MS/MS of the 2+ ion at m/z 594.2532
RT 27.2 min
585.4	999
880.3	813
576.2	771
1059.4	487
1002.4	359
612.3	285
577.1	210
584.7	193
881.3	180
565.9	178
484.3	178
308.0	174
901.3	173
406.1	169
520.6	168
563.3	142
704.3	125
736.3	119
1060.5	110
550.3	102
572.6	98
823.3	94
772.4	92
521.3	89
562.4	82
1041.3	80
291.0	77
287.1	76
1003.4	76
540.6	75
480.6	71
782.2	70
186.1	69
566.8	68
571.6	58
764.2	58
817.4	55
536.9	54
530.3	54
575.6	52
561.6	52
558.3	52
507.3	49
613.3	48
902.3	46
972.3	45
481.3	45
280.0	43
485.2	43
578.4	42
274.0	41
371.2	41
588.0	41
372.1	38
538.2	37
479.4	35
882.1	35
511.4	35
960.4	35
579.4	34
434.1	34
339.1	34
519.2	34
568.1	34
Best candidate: FC[+57.0215]GSC[+57.0215]GIC[+57.0215]VK (0.99)
Calculated mass: 1186.4933 Da; Error: -1.2 ppm; Share of listed intensity explained: 49%; Bond coverage: 8 of 9; Measured neutral mass: 1186.492 Da; Order not shown by the fragments: C8-V9
Peaks accounted for: 280.0 = a_2, 308.0 = b_2, 406.1 = y_3, 434.1 = b_4-18, 519.2 = y_4, 520.6 = y_9^2, 558.3 = y_5-18, 576.2 = y_5, 577.1 = y_5 13C, 585.4 = p-18^2, 736.3 = y_6, 764.2 = b_7-18, 782.2 = b_7, 823.3 = y_7, 880.3 = y_8, 881.3 = y_8 13C, 1041.3 = b_9

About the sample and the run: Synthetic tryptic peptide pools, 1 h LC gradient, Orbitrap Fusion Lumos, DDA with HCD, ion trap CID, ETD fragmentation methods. Experimental condition: run type: standard; material: synthetic tryptic peptide pool. Ion dissociation was performed by CID. Low-resolution MS/MS; allow 0.5 m/z on fragment masses. These are synthetic peptides, not a digest.